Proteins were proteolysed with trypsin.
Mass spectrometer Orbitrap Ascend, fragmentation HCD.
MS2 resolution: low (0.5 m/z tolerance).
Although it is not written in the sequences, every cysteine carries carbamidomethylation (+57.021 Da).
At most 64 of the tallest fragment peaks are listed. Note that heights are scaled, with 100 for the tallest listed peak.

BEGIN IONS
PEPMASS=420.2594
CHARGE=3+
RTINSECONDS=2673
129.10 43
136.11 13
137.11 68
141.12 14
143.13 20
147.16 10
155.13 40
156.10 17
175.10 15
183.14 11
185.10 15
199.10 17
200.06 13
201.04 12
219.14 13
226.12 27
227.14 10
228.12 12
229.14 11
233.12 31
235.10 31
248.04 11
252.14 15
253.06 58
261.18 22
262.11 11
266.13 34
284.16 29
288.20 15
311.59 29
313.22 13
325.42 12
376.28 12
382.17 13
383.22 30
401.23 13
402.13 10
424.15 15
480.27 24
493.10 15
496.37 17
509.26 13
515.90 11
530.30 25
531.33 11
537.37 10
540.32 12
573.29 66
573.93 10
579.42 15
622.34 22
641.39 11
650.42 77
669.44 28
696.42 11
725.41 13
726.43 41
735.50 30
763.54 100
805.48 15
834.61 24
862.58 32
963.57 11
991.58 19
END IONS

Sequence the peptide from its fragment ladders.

Since the precursor at m/z 420.2594 has charge 3+, its neutral mass is 1257.756 Da.

The y-ion series, read from the C-terminus, with a start of 19.018 (water plus a proton):
y(n) 155.13: +136.11 = a gap that this step does not resolve
y(n) 284.16: +129.03 = E
y(n) 383.22: +99.06 = V
y(n) 496.37: +113.15 = L/I
Subtract the last y ion from the whole peptide (MH+): 762.39 = a gap that this step does not resolve

From a start of one proton (1.007), the b ions read from the N-terminal end:
b(n) 537.37: +536.36 = a gap that this step does not resolve
b(n) 650.42: +113.05 = L/I
b(n) 763.54: +113.12 = L/I

Combined: <536.36>LLLVE<136.11>. These steps give only the mass of each gap. Mass does not tell L from I, so L stands for either.

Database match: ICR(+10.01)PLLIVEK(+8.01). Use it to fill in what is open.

536.36 Da is IC(+57.02)R(+10.01)P, whose residues add up to 536.277.
136.11 Da is K(+8.01), whose residues add up to 136.109.
Total: 1257.760 Da calculated, 1257.756 Da from the precursor.

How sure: very high, 99%
Ion assignments: 763.54 [b6], 650.42 [b5], 137.11 [y1-H2O], 573.29 [y9^2], 155.13 [y1], 266.13 [y2-H2O], 383.22 [y3], 284.16 [y2], 496.37 [y4], 509.26 [a4], 382.17 [b6^2], 537.37 [b4]